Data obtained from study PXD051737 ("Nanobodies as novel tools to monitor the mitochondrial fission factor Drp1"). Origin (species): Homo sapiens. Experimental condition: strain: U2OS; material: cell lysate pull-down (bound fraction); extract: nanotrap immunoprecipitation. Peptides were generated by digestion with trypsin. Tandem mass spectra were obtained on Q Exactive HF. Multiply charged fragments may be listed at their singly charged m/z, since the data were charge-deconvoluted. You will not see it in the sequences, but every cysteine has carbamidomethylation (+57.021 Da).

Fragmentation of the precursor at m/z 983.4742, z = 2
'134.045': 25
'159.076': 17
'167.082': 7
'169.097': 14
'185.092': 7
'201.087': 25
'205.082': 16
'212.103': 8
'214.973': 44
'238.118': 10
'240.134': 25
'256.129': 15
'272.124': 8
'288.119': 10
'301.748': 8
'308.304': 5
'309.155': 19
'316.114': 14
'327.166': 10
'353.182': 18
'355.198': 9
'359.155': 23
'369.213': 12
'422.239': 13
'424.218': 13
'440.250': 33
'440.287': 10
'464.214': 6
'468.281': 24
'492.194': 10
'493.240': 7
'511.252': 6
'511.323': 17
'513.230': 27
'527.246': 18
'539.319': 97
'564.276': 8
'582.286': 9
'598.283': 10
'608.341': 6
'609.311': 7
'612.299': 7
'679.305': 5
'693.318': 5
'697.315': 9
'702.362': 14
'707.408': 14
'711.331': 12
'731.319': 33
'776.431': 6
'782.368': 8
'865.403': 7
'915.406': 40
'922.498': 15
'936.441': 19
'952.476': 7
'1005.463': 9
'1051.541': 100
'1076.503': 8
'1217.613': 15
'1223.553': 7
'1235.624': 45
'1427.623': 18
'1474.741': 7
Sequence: VPSALAPASQEPSPAASAEAD (99%)
Mods: none | Molecular formula: C83H132N22O33 | Monoisotopic mass: 1964.9327 Da | Intensity explained: 75% | Taxon: Homo sapiens | Stretches of unproven order: V1-A4, P7-A8, S9-Q10, P12-S13, P14-A16, S17-E19
Peak labels:
1051.541  b11
539.319  b6
1235.624  b13
915.406  y10
440.250  PSALA internal
731.319  y8
513.230  PASQE internal
201.087  AE internal
134.045  y1
240.134  APA internal
468.281  b5
359.155  ASAE internal
353.182  PSPA internal
527.246  PAASAE internal
1427.623  y15
159.076  SA internal
511.323  a6
205.082  y2
922.498  b10
256.129  PSA internal
1217.613  b13-H2O
707.408  b8
169.097  AP internal
316.114  y3-H2O
424.218  PSPAA internal
369.213  PSAL internal
288.119  SAE internal
492.194  y5
327.166  APAS internal
238.118  PSA-H2O internal
440.287  a5
355.198  b4
272.124  AEA internal
185.092  PS internal
167.082  PS-H2O internal
1474.741  b16
511.252  PSPAAS internal
776.431  b9-H2O